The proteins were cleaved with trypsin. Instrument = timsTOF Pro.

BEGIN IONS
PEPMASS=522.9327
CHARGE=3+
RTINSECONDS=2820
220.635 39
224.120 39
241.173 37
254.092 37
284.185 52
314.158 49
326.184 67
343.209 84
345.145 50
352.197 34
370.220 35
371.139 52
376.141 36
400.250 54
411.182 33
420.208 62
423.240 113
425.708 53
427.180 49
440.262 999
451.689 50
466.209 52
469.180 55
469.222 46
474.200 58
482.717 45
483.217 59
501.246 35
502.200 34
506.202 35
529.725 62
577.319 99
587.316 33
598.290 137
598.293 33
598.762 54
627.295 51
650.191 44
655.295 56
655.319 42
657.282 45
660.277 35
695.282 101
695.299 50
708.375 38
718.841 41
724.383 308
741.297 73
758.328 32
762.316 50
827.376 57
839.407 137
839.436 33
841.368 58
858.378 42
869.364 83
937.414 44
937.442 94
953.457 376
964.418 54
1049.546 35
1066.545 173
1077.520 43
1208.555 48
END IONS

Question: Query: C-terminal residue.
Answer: Residue: arginine (R).

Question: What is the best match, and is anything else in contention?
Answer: LQQMLNDFHPPAR
Probability: 0.99

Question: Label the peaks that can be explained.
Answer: 343.209: y3 | 440.262: y4 | 220.635: y4++ | 577.319: y5 | 724.383: y6 | 839.407: y7 | 420.208: y7++ | 953.457: y8 | 1066.545: y9 | 501.246: b4 | 326.184: y3-NH3 | 423.240: y4-NH3 | 718.841: y12-NH3++ | 352.197: b3-H2O | 474.200: int(MLND)

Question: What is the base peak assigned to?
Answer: m/z 440.262 is labelled y4, which refers to the last 4 residues (PPAR), charge 1+.

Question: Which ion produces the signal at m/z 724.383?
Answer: The ion y6 accounts for m/z 724.383: the last 6 residues (FHPPAR), charge 1+.

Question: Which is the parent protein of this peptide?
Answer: Uncharacterized LOC116054692 (LOC116054692, A0A8C9Y2M6, Sander lucioperca), residues 571 to 583.

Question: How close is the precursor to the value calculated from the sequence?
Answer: -0.6 ppm, based on a calculated m/z of 522.9330.